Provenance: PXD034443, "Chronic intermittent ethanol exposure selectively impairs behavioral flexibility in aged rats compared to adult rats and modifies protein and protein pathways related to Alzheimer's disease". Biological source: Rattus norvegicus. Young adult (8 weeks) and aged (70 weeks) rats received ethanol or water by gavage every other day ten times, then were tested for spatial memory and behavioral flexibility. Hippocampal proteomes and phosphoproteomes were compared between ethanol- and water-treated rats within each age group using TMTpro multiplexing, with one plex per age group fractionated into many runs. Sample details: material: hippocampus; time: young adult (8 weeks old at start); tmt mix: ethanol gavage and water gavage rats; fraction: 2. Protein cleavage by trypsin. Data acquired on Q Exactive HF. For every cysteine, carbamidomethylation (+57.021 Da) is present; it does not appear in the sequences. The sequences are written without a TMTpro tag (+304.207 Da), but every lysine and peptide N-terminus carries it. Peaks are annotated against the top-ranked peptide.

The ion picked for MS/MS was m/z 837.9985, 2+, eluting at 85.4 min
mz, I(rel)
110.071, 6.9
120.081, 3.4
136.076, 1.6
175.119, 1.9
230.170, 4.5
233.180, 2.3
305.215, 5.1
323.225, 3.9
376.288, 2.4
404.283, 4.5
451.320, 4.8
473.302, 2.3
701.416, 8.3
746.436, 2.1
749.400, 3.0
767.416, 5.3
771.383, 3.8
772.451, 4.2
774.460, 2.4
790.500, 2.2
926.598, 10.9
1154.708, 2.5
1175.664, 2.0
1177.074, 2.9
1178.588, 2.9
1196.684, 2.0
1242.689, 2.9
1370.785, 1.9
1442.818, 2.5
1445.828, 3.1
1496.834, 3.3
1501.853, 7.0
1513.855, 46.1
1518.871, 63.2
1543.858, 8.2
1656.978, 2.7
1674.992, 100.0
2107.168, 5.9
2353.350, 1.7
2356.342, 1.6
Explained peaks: 451.320 -> y1; 1154.708 -> y7; 771.383 -> b4; 1674.992 -> precursor; 305.215 -> tag ion
Candidates:
1) SEIDLVQIK plus a sodium ion in place of a proton (+21.982 Da), site not determined (0.35)
Observed mass: 1673.982 Da